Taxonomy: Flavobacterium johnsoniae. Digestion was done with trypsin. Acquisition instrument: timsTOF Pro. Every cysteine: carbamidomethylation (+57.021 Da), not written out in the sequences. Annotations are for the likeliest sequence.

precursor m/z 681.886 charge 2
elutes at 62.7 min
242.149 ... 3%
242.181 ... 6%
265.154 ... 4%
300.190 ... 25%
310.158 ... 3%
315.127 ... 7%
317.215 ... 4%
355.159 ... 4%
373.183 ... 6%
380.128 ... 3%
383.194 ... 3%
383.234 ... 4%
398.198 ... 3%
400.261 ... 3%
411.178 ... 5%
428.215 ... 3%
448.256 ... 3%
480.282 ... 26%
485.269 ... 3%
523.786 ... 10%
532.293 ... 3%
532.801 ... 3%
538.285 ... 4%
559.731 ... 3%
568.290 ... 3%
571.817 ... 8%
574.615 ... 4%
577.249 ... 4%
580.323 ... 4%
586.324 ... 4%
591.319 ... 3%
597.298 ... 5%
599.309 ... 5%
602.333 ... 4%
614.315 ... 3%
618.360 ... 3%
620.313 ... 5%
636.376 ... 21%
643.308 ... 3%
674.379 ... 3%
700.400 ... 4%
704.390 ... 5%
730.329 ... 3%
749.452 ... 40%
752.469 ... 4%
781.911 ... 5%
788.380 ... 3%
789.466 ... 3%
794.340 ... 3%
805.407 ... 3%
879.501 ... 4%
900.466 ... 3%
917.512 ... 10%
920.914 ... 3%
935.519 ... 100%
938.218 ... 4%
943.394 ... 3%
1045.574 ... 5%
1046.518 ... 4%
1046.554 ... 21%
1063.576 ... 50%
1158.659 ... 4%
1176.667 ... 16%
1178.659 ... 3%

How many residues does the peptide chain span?
13 residues long.

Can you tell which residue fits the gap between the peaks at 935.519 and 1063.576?
Gap 128.057: glutamine (Q), residue mass 128.059.

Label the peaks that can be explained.
317.215 (y3), 480.282 (y4), 636.376 (y6), 749.452 (y7), 935.519 (y9), 1063.576 (y10), 532.293 (y10^2+), 1176.667 (y11), 300.190 (b3), 485.269 (b5), 614.315 (b6), 1046.554 (b10), 917.512 (y9-H2O), 1045.574 (y10-H2O), 523.786 (y10-NH3^2+), 1158.659 (y11-H2O), 580.323 (y11-NH3^2+), 597.298 (b6-NH3), 242.149 (IQ internal), 315.127 (QGE internal), 428.215 (IQGE internal)

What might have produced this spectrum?
SVIQGEIGVYGIK
Estimated probability: 0.99

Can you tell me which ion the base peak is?
The ion y9 accounts for m/z 935.519: the last 9 residues (GEIGVYGIK), charge 1+.

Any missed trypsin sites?
No.